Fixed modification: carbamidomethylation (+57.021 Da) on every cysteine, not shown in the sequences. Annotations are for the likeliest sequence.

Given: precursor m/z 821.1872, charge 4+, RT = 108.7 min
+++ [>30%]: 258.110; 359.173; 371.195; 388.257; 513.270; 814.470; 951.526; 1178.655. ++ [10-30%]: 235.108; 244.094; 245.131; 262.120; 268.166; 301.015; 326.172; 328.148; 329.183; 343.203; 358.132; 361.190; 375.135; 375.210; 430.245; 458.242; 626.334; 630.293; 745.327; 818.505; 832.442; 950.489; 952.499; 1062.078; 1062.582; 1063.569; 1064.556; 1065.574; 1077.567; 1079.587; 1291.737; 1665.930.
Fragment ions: 244.094 int. GAD, 245.131 int. LM, 258.110 b3, 262.120 int. FN, 359.173 int. PFN, 361.190 int. FNV, 371.195 b4, 375.135 int. MGAD, 388.257 y4, 458.242 int. PFNV, 630.293 b7, 745.327 b8, 814.470 y8, 951.526 y9, 1062.078 y19(2+), 1062.582 y19(2+) 13C, 1079.587 y10, 1178.655 y11, 1291.737 y12, 1665.930 y15
What it could be:
1. DAALMGADISTIPFNVFNLLVQHPLTDAGIK, probability 0.90
Theoretical neutral mass: 3280.7166 Da | Mass error: +0.9 ppm | Intensity explained: 67% | Bonds covered: 12 of 30 | Protein: Probable transaldolase (fsaA, Q1Q794) | Location: 173-203 | Species: Kuenenia stuttgartiensis | Measured neutral mass: 3280.720 Da

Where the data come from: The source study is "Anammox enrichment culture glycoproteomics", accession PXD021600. Organisms in this study: Candidatus Kuenenia stuttgartensis and Candidatus Brocadia sapporoensis. The sample: material: enrichment culture biomass. The proteins had been digested by trypsin. Tandem mass spectra were obtained on Q Exactive by means of HCD fragmentation.